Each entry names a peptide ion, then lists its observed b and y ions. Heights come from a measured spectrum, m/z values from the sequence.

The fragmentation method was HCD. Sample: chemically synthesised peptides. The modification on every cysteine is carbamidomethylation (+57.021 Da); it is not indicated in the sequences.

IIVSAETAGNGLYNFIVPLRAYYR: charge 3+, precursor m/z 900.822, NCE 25
mz:1237.645 intensity:71 label:y(22)++
mz:1188.111 intensity:78 label:y(21)++
mz:1144.595 intensity:36 label:y(20)++
mz:1109.076 intensity:66 label:y(19)++
mz:1044.555 intensity:59 label:y(18)++
mz:994.031 intensity:57 label:y(17)++
mz:958.513 intensity:100 label:y(16)++
mz:930.002 intensity:18 label:y(15)++
mz:872.980 intensity:26 label:y(14)++
mz:787.928 intensity:11 label:y(12)++
mz:714.403 intensity:7 label:b(7)
mz:613.356 intensity:7 label:b(6)
mz:519.298 intensity:7 label:y(8)++
mz:484.313 intensity:4 label:b(5)
mz:469.764 intensity:14 label:y(7)++
mz:413.276 intensity:9 label:b(4)
mz:326.244 intensity:23 label:b(3)
mz:227.175 intensity:71 label:b(2)

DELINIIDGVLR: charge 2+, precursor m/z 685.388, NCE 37
mz:1012.615 intensity:15 label:y(9)
mz:899.531 intensity:53 label:y(8)
mz:785.488 intensity:16 label:y(7)
mz:698.372 intensity:3 label:b(6)
mz:672.404 intensity:50 label:y(6)
mz:585.288 intensity:3 label:b(5)
mz:559.320 intensity:45 label:y(5)
mz:471.245 intensity:5 label:b(4)
mz:444.293 intensity:62 label:y(4)
mz:387.271 intensity:1 label:y(3)
mz:358.161 intensity:42 label:b(3)
mz:288.203 intensity:3 label:y(2)
mz:245.077 intensity:100 label:b(2)
mz:175.119 intensity:20 label:y(1)

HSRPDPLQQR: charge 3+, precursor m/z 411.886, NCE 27
mz:853.453 intensity:1 label:y(7)
mz:803.416 intensity:1 label:b(7)
mz:690.332 intensity:1 label:b(6)
mz:641.373 intensity:65 label:y(5)
mz:593.279 intensity:2 label:b(5)
mz:548.797 intensity:21 label:y(9)++
mz:544.320 intensity:2 label:y(4)
mz:530.270 intensity:1 label:b(9)++
mz:505.281 intensity:2 label:y(8)++
mz:466.241 intensity:1 label:b(8)++
mz:431.236 intensity:7 label:y(3)
mz:427.230 intensity:1 label:y(7)++
mz:402.212 intensity:2 label:b(7)++
mz:381.199 intensity:1 label:b(3)
mz:345.670 intensity:3 label:b(6)++
mz:321.190 intensity:2 label:y(5)++
mz:303.178 intensity:2 label:y(2)
mz:297.143 intensity:100 label:b(5)++
mz:225.098 intensity:1 label:b(2)
mz:191.103 intensity:1 label:b(3)++
mz:175.119 intensity:3 label:y(1)

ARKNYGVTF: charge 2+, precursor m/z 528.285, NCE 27
mz:890.484 intensity:10 label:b(8)
mz:828.425 intensity:2 label:y(7)
mz:789.437 intensity:99 label:b(7)
mz:690.368 intensity:14 label:b(6)
mz:633.347 intensity:10 label:b(5)
mz:586.287 intensity:1 label:y(5)
mz:492.767 intensity:1 label:y(8)++
mz:470.283 intensity:5 label:b(4)
mz:445.746 intensity:71 label:b(8)++
mz:395.222 intensity:33 label:b(7)++
mz:366.202 intensity:1 label:y(3)
mz:356.240 intensity:2 label:b(3)
mz:345.688 intensity:3 label:b(6)++
mz:317.177 intensity:2 label:b(5)++
mz:267.134 intensity:100 label:y(2)
mz:228.146 intensity:3 label:b(2)
mz:166.086 intensity:24 label:y(1)

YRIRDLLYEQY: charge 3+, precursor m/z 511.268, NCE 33
mz:930.552 intensity:3 label:b(7)
mz:704.384 intensity:3 label:b(5)
mz:675.862 intensity:47 label:b(10)++
mz:611.833 intensity:100 label:b(9)++
mz:547.311 intensity:75 label:b(8)++
mz:465.780 intensity:49 label:b(7)++
mz:409.238 intensity:10 label:b(6)++
mz:352.696 intensity:27 label:b(5)++
mz:310.140 intensity:1 label:y(2)
mz:182.081 intensity:40 label:y(1)

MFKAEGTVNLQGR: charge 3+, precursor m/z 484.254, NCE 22
mz:978.471 intensity:10 label:b(9)
mz:864.428 intensity:11 label:b(8)
mz:765.360 intensity:33 label:b(7)
mz:686.394 intensity:6 label:y(6)
mz:660.357 intensity:24 label:y(12)++
mz:610.311 intensity:4 label:b(11)++
mz:587.326 intensity:100 label:y(5)
mz:586.823 intensity:12 label:y(11)++
mz:546.281 intensity:7 label:b(10)++
mz:489.739 intensity:16 label:b(9)++
mz:487.257 intensity:9 label:y(9)++
mz:473.283 intensity:29 label:y(4)
mz:432.718 intensity:6 label:b(8)++
mz:383.184 intensity:8 label:b(7)++
mz:360.199 intensity:43 label:y(3)
mz:343.701 intensity:4 label:y(6)++
mz:294.167 intensity:16 label:y(5)++
mz:279.116 intensity:5 label:b(2)
mz:237.145 intensity:4 label:y(4)++
mz:232.140 intensity:14 label:y(2)
mz:175.119 intensity:11 label:y(1)

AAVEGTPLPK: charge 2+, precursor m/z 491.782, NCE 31
mz:911.520 intensity:5 label:y(9)
mz:840.483 intensity:31 label:y(8)
mz:741.414 intensity:100 label:y(7)
mz:739.398 intensity:14 label:b(8)
mz:612.372 intensity:71 label:y(6)
mz:454.302 intensity:21 label:y(4)
mz:420.745 intensity:15 label:y(8)++
mz:371.193 intensity:5 label:b(4)
mz:244.166 intensity:49 label:y(2)
mz:242.150 intensity:22 label:b(3)
mz:147.113 intensity:33 label:y(1)
mz:143.081 intensity:31 label:b(2)

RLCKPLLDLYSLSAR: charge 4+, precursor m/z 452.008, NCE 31
mz:1109.650 intensity:2 label:b(9)
mz:996.566 intensity:7 label:b(8)
mz:881.539 intensity:3 label:b(7)
mz:768.455 intensity:5 label:b(6)
mz:696.367 intensity:6 label:y(6)
mz:680.376 intensity:6 label:b(11)++
mz:636.860 intensity:4 label:b(10)++
mz:624.353 intensity:2 label:y(11)++
mz:558.318 intensity:11 label:b(4)
mz:555.329 intensity:36 label:b(9)++
mz:533.304 intensity:87 label:y(5)
mz:498.787 intensity:49 label:b(8)++
mz:453.920 intensity:2 label:b(11)+++
mz:446.272 intensity:43 label:y(4)
mz:441.273 intensity:18 label:b(7)++
mz:430.223 intensity:11 label:b(3)
mz:384.731 intensity:6 label:b(6)++
mz:348.687 intensity:2 label:y(6)++
mz:333.188 intensity:100 label:y(3)
mz:270.192 intensity:3 label:b(2)
mz:267.156 intensity:2 label:y(5)++
mz:246.156 intensity:11 label:y(2)
mz:223.640 intensity:4 label:y(4)++
mz:175.119 intensity:20 label:y(1)
mz:167.098 intensity:2 label:y(3)++

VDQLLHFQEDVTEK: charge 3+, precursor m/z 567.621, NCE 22
mz:1245.611 intensity:1 label:y(10)
mz:1225.585 intensity:1 label:b(10)
mz:1132.527 intensity:1 label:y(9)
mz:1110.558 intensity:1 label:b(9)
mz:995.468 intensity:3 label:y(8)
mz:981.515 intensity:1 label:b(8)
mz:853.457 intensity:1 label:b(7)
mz:848.400 intensity:2 label:y(7)
mz:801.394 intensity:100 label:y(13)++
mz:777.875 intensity:1 label:b(13)++
mz:743.880 intensity:75 label:y(12)++
mz:720.341 intensity:4 label:y(6)
mz:713.354 intensity:1 label:b(12)++
mz:706.388 intensity:2 label:b(6)
mz:679.851 intensity:30 label:y(11)++
mz:662.830 intensity:1 label:b(11)++
mz:623.309 intensity:28 label:y(10)++
mz:613.296 intensity:1 label:b(10)++
mz:591.298 intensity:3 label:y(5)
mz:569.329 intensity:1 label:b(5)
mz:566.767 intensity:18 label:y(9)++
mz:498.238 intensity:3 label:y(8)++
mz:491.261 intensity:2 label:b(8)++
mz:476.271 intensity:3 label:y(4)
mz:456.245 intensity:3 label:b(4)
mz:427.232 intensity:1 label:b(7)++
mz:424.703 intensity:1 label:y(7)++
mz:377.203 intensity:2 label:y(3)
mz:360.674 intensity:1 label:y(6)++
mz:353.698 intensity:1 label:b(6)++
mz:343.161 intensity:10 label:b(3)
mz:276.155 intensity:1 label:y(2)
mz:215.103 intensity:27 label:b(2)
mz:147.113 intensity:1 label:y(1)

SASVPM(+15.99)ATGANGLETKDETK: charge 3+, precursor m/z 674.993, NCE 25
mz:1434.707 intensity:1 label:y(14)
mz:1020.521 intensity:2 label:y(9)
mz:932.951 intensity:6 label:y(18)++
mz:889.435 intensity:3 label:y(17)++
mz:850.415 intensity:1 label:y(7)
mz:839.901 intensity:100 label:y(16)++
mz:818.371 intensity:1 label:b(9)
mz:791.375 intensity:3 label:y(15)++
mz:721.373 intensity:2 label:y(6)
mz:717.857 intensity:2 label:y(14)++
mz:682.339 intensity:1 label:y(13)++
mz:631.815 intensity:1 label:y(12)++
mz:620.325 intensity:1 label:y(5)
mz:510.764 intensity:1 label:y(9)++
mz:492.230 intensity:2 label:y(4)
mz:482.253 intensity:1 label:y(8)++
mz:377.203 intensity:1 label:y(3)
mz:345.177 intensity:7 label:b(4)
mz:248.160 intensity:4 label:y(2)
mz:246.108 intensity:18 label:b(3)
mz:159.076 intensity:9 label:b(2)
mz:147.113 intensity:1 label:y(1)

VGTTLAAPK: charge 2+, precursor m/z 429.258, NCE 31
mz:758.441 intensity:76 label:y(8)
mz:711.404 intensity:1 label:b(8)
mz:701.419 intensity:25 label:y(7)
mz:600.372 intensity:33 label:y(6)
mz:543.314 intensity:1 label:b(6)
mz:499.324 intensity:34 label:y(5)
mz:386.240 intensity:32 label:y(4)
mz:351.213 intensity:1 label:y(7)++
mz:315.203 intensity:32 label:y(3)
mz:300.689 intensity:1 label:y(6)++
mz:258.145 intensity:5 label:b(3)
mz:250.166 intensity:1 label:y(5)++
mz:244.166 intensity:100 label:y(2)
mz:157.097 intensity:29 label:b(2)
mz:147.113 intensity:10 label:y(1)

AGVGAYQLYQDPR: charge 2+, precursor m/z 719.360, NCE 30
mz:1210.585 intensity:22 label:y(10)
mz:1082.526 intensity:24 label:y(8)
mz:923.462 intensity:9 label:b(9)
mz:919.463 intensity:23 label:y(7)
mz:791.405 intensity:18 label:y(6)
mz:760.399 intensity:9 label:b(8)
mz:678.321 intensity:27 label:y(5)
mz:647.315 intensity:11 label:b(7)
mz:519.256 intensity:7 label:b(6)
mz:515.257 intensity:14 label:y(4)
mz:387.199 intensity:6 label:y(3)
mz:356.193 intensity:8 label:b(5)
mz:285.156 intensity:7 label:b(4)
mz:272.172 intensity:100 label:y(2)
mz:228.134 intensity:8 label:b(3)
mz:175.119 intensity:40 label:y(1)
mz:129.066 intensity:8 label:b(2)

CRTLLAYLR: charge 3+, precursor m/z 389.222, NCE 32
mz:715.392 intensity:6 label:b(6)
mz:644.355 intensity:26 label:b(5)
mz:635.388 intensity:14 label:y(5)
mz:531.271 intensity:88 label:b(4)
mz:522.303 intensity:100 label:y(4)
mz:451.266 intensity:68 label:y(3)
mz:418.187 intensity:45 label:b(3)
mz:317.139 intensity:13 label:b(2)
mz:288.203 intensity:46 label:y(2)
mz:209.597 intensity:6 label:b(3)++
mz:175.119 intensity:94 label:y(1)

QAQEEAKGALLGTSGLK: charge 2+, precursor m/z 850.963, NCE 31
mz:1501.822 intensity:3 label:y(15)
mz:1373.763 intensity:22 label:y(14)
mz:1244.721 intensity:29 label:y(13)
mz:1139.605 intensity:8 label:b(11)
mz:1115.678 intensity:43 label:y(12)
mz:1044.641 intensity:38 label:y(11)
mz:1026.521 intensity:5 label:b(10)
mz:916.546 intensity:100 label:y(10)
mz:913.437 intensity:4 label:b(9)
mz:859.525 intensity:13 label:y(9)
mz:788.488 intensity:15 label:y(8)
mz:786.933 intensity:17 label:y(16)++
mz:785.379 intensity:4 label:b(7)
mz:777.910 intensity:4 label:b(16)++
mz:751.415 intensity:32 label:y(15)++
mz:687.385 intensity:4 label:y(14)++
mz:675.404 intensity:20 label:y(7)
mz:657.284 intensity:7 label:b(6)
mz:622.864 intensity:3 label:y(13)++
mz:586.247 intensity:12 label:b(5)
mz:562.320 intensity:41 label:y(6)
mz:558.343 intensity:4 label:y(12)++
mz:505.298 intensity:10 label:y(5)
mz:457.204 intensity:12 label:b(4)
mz:404.250 intensity:15 label:y(4)
mz:328.162 intensity:17 label:b(3)
mz:317.218 intensity:10 label:y(3)
mz:260.197 intensity:7 label:y(2)
mz:200.103 intensity:14 label:b(2)
mz:147.113 intensity:16 label:y(1)